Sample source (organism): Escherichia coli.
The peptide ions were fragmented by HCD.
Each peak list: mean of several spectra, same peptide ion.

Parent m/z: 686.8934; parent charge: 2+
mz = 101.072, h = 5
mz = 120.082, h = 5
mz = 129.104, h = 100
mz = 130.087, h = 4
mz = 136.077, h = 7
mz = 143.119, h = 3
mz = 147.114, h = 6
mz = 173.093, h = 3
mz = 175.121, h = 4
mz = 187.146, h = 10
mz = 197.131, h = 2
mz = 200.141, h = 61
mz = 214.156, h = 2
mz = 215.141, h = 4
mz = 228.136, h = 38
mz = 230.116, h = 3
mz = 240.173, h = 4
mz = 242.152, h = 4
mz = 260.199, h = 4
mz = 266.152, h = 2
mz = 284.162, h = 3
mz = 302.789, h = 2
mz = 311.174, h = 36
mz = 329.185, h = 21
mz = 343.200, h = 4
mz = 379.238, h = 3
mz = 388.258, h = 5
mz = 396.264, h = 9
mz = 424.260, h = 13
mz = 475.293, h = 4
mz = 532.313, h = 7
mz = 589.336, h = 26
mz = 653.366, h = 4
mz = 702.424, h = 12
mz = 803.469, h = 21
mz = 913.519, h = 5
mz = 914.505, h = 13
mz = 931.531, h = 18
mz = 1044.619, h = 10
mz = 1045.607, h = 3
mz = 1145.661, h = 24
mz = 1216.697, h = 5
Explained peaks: a1 (129.104), a2 (200.141), b2 (228.136), b3-H2O (311.174), y7 (589.336), y12 (1145.661), b3 (329.185), y9 (803.469), y10 (931.531), y10-NH3 (914.505), b4-H2O (424.260), y8 (702.424), y11 (1044.619), int TI-CO (187.146), y6 (532.313), y1 (147.114), y4 (388.258), y13 (1216.697), y10-H2O (913.519), imm(Q) (101.072), y8-NH3++ (343.200), int TI (215.141), y5 (475.293), int IQ (242.152), y2 (260.199), b6-H2O (653.366), y1-NH3 (130.087), y11 isotope (1045.607), int AT (173.093), int QT (230.116), int IQ-CO (214.156), int TI-H2O (197.131)
Leading candidate: [Carbamidomethyl]-VATIQTLGGSGALK
Certainty: 0.99
Competing matches: nothing close
Calculated mass: 1371.7722 Da
Taxon: Escherichia coli
Stretches of unproven order: G11-A12